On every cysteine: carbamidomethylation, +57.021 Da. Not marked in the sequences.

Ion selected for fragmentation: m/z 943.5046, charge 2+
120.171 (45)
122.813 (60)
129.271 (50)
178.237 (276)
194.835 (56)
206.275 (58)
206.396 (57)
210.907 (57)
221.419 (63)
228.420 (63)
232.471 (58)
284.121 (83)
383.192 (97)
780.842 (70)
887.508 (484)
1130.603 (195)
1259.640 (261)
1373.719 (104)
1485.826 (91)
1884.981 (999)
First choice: EATVLLENEPNGAFLIR, 90%
PTMs: none
Chemical formula: C84H136N22O27
Calculated mass: 1884.9945 Da
Intensity explained: 38%
Bonds covered: 4 of 16
Protein's organism: Trichoplusia ni
Residues the ladder does not order: E1-V4, N8-E9, P10-R17
Annotation: 284.121 is b3-H2O, 383.192 is b4-H2O, 887.508 is y8, 1130.603 is y10, 1259.640 is y11, 1485.826 is y13

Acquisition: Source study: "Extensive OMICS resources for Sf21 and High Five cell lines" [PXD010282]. Species in the dataset: Spodoptera frugiperda and Trichoplusia ni. Experimental condition: strain: High Five; material: cells; extract: tryptic peptides, high pH reversed-phase prefractionated; method: MaxQuant Andromeda peak list, HCD FTMS. Proteolytic enzyme: trypsin. Peaks come from MaxQuant's processed lists, in which most multiply charged fragments are given as 1+.